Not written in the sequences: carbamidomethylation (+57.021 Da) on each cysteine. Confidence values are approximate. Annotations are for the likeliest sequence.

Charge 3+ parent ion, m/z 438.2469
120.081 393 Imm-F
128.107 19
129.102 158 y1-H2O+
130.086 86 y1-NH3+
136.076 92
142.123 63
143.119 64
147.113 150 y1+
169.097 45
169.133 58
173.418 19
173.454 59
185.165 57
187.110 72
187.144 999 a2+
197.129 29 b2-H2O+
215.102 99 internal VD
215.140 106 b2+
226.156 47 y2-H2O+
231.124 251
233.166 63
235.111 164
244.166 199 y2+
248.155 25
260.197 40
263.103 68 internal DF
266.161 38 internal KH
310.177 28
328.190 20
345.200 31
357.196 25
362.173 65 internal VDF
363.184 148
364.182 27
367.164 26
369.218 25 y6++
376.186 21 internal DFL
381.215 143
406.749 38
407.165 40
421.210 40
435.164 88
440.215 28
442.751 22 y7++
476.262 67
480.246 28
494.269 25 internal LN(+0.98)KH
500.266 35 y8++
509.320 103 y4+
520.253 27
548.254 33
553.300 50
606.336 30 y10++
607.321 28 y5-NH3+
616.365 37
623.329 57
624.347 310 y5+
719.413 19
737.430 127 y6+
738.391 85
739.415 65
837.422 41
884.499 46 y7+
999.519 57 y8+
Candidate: TIVDFLN(+0.98)KHPK (very strong, 99%)
Explained intensity: 59%
Bonds covered: 9 of 10
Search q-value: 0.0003
Source protein: L-methionine gamma-lyase (FN1419, Q8RDT4)
Organism: Fusobacterium nucleatum

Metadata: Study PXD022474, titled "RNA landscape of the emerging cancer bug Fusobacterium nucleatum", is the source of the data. The analysed material came from Fusobacterium nucleatum subsp. nucleatum ATCC 23726. Sample details: strain: ATCC 23726. Proteolysis was carried out with trypsin. Fragment spectra were generated by HCD and measured on Orbitrap Fusion.